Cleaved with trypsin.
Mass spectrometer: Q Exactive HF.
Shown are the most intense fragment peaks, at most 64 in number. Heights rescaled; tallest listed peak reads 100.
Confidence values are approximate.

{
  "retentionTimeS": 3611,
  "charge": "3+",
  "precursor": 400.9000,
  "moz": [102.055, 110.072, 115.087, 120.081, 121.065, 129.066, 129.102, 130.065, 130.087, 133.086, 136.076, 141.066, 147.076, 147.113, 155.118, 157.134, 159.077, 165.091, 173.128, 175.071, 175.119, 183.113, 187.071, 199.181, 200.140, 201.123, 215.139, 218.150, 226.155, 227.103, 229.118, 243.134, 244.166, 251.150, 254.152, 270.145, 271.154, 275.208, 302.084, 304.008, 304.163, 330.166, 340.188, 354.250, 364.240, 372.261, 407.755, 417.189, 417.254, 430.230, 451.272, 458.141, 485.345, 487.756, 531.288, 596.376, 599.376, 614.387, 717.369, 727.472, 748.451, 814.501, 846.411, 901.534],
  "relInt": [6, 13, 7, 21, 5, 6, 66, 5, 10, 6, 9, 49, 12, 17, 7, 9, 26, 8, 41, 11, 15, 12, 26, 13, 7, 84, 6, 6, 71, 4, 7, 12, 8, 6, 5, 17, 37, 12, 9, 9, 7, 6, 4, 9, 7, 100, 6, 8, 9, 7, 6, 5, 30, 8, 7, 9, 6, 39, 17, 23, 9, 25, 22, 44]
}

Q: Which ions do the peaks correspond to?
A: y1 +K = 147.113, y2 +K = 275.208, y3 +P = 372.261, y4 +L = 485.345, y5 +E = 614.387, y6 +L = 727.472, y6++ = 364.240, y7 +S = 814.501, y7++ = 407.755, y8 +S = 901.534, y8++ = 451.272, b2 +AD = 187.071, y1-H2O = 129.102, y1-NH3 = 130.087, y3-H2O = 354.250, y5-H2O = 596.376, a2 = 159.077, SLE internal = 330.166, ELP internal = 340.188, imm(E) = 102.055

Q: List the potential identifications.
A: ADISSLELPKK - 0.99

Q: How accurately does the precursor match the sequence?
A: The mass error is +1.7 ppm, as the calculated m/z is 400.8993.

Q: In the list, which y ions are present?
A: y1, y2, y3, y4, y5, y6, y7 and y8.

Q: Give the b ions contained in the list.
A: b2.

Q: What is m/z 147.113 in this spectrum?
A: The m/z 147.113 peak is y1, meaning the last residue (K), charge 1+.